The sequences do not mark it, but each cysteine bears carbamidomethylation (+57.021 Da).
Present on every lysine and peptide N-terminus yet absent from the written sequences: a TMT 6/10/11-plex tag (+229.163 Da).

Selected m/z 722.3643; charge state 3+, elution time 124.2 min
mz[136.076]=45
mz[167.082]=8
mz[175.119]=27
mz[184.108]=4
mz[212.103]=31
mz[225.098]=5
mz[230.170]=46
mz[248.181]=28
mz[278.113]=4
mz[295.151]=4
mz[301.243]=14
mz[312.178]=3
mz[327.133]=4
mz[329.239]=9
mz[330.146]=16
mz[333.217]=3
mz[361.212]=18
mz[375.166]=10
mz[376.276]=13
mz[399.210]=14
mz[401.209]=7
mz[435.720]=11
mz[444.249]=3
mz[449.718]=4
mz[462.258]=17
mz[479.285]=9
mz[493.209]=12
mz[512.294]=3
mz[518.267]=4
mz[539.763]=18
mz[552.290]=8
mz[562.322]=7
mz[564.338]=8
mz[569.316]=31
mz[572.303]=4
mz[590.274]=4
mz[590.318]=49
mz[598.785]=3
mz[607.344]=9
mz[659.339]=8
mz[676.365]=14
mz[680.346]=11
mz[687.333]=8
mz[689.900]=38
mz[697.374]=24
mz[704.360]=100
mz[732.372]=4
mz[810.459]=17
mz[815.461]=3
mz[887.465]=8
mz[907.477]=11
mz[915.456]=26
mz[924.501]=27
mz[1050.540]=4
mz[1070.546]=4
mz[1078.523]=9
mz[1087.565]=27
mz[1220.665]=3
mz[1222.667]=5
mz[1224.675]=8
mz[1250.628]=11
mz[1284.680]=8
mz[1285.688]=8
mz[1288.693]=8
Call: MTQNPNYYNLQGISHR, probability 0.99
Modified residues: only the fixed ones; Elemental formula: C91[13C]4H146N27[15N]O28S; Monoisotopic mass: 2164.0687 Da; Precursor mass error: +1.1 ppm; Species: Homo sapiens
What each peak is: y1 +R (175.119), y2 +H (312.178), y3 +S (399.210), y4 +I (512.294), y5 +G (569.316), y6 +Q (697.374), y7 +L (810.459), y8 +N (924.501), y9 +Y (1087.565), y10 +Y (1250.628), b1 +M (361.212), b2 +T (462.258), b3 +Q (590.318), b4 +N (704.360), b6 +PN (915.456), b7 +Y (1078.523), y2-NH3 (295.151), y5-NH3 (552.290), y6-NH3 (680.346), y8-NH3 (907.477), y9-NH3 (1070.546), b2-H2O (444.249), b3-H2O (572.303), b4-NH3 (687.333), a1 (333.217), a3 (562.322), a4 (676.365), a6 (887.465), NP-CO internal (184.108), NP internal (212.103), SH internal (225.098), NY internal (278.113), YY internal (327.133), PNY internal (375.166), Imm-Y (136.076), whole tag (230.170)

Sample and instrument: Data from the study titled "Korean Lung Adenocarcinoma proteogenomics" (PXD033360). Biological source: Homo sapiens. Conditions of this sample: material: lung tissue; clinical group: never-smoker lung adenocarcinoma without EGFR or ALK alteration; extract: tryptic peptides, high-pH reversed-phase fraction, global proteome; fraction: 24. Digestion: trypsin. Fragmentation by HCD; spectra measured on Q Exactive.